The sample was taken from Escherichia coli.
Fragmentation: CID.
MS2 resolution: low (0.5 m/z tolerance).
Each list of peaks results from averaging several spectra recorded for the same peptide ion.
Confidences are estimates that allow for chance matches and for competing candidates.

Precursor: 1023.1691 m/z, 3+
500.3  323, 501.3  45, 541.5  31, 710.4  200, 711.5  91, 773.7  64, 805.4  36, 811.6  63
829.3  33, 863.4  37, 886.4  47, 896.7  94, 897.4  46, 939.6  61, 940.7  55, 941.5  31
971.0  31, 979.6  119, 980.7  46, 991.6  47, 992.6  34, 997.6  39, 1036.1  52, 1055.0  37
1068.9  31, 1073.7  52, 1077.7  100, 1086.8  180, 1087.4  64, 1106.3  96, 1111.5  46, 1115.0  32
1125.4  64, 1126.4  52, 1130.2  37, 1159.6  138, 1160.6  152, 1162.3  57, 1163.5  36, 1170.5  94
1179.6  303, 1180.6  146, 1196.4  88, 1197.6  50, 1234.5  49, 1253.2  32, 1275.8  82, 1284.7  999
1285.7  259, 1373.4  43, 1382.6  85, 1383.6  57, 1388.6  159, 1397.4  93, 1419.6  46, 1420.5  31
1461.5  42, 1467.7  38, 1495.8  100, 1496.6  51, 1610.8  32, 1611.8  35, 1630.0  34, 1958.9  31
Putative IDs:
- VPVDGEITQGEAWLDEAM(+15.99)LTGEPIPQQK (probable)
PTMs: oxidation on M18; Formula: C134H211N33O47S; Matched intensity: 65%; Backbone bonds with an ion: 13 of 27; Source protein: Copper-exporting P-type ATPase (copA, Q59385); Position in protein: 355-382; Species: Escherichia coli; Residues whose order the peaks leave open: V1-T8, G10-E11, E16-L19, E22-I24, P25-Q26
What each peak is:
500.3  323 = y4, 501.3  45 = y4 M+1, 541.5  31 = ?, 710.4  200 = y6 or b7, 711.5  91 = ?, 773.7  64 = ?, 805.4  36 = ?, 811.6  63 = b8
829.3  33 = ?, 863.4  37 = ?, 886.4  47 = ?, 896.7  94 = y8, 897.4  46 = ?, 939.6  61 = b9, 940.7  55 = ?, 941.5  31 = ?
971.0  31 = ?, 979.6  119 = b18 2+ or y9-H2O, 980.7  46 = ?, 991.6  47 = ?, 992.6  34 = ?, 997.6  39 = y9, 1036.1  52 = b19 2+, 1055.0  37 = ?
1068.9  31 = ?, 1073.7  52 = ?, 1077.7  100 = b20-H2O 2+, 1086.8  180 = b20 2+, 1087.4  64 = ?, 1106.3  96 = b21-H2O 2+, 1111.5  46 = ?, 1115.0  32 = b21 2+
1125.4  64 = b11, 1126.4  52 = b11 M+1, 1130.2  37 = ?, 1159.6  138 = ?, 1160.6  152 = ?, 1162.3  57 = ?, 1163.5  36 = ?, 1170.5  94 = b22-H2O 2+ or y21-H2O 2+
1179.6  303 = y21 2+ or b22 2+, 1180.6  146 = ?, 1196.4  88 = b12, 1197.6  50 = b12 M+1, 1234.5  49 = ?, 1253.2  32 = ?, 1275.8  82 = b24-H2O 2+, 1284.7  999 = b24 2+
1285.7  259 = ?, 1373.4  43 = ?, 1382.6  85 = b13, 1383.6  57 = b13 M+1, 1388.6  159 = b26-H2O 2+ or b26-NH3 2+, 1397.4  93 = b26 2+, 1419.6  46 = ?, 1420.5  31 = ?
1461.5  42 = b27 2+, 1467.7  38 = ?, 1495.8  100 = b14, 1496.6  51 = ?, 1610.8  32 = b15, 1611.8  35 = b15 M+1, 1630.0  34 = ?, 1958.9  31 = ?